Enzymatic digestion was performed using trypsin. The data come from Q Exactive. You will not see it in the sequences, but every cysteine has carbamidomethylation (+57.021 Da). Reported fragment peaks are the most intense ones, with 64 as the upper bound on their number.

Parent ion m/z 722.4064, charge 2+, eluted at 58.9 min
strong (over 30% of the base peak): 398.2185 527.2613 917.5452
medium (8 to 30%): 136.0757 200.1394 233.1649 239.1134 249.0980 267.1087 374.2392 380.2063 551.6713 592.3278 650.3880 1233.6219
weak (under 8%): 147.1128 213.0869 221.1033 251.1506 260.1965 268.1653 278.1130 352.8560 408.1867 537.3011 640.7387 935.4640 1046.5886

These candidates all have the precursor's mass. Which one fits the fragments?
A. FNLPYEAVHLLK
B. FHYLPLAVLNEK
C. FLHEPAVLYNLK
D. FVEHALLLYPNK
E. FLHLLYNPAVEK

The answer is FLHEPAVLYNLK, option C. b and y ions matched in the spectrum: 2 for A, 1 for B, 10 for C, 2 for D and 4 for E.

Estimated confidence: 99%
Fragment ions: 147.1128 -> y(1); 260.1965 -> y(2); 374.2392 -> y(3); 537.3011 -> y(4); 650.3880 -> y(5); 917.5452 -> y(8); 1046.5886 -> y(9); 592.3278 -> y(10)++; 398.2185 -> b(3); 527.2613 -> b(4); 380.2063 -> b(3)-H2O; 233.1649 -> a(2); 239.1134 -> internal HE-CO; 249.0980 -> internal HE-H2O; 251.1506 -> internal LH; 267.1087 -> internal HE; 268.1653 -> internal PAV; 278.1130 -> internal YN; 136.0757 -> Y immonium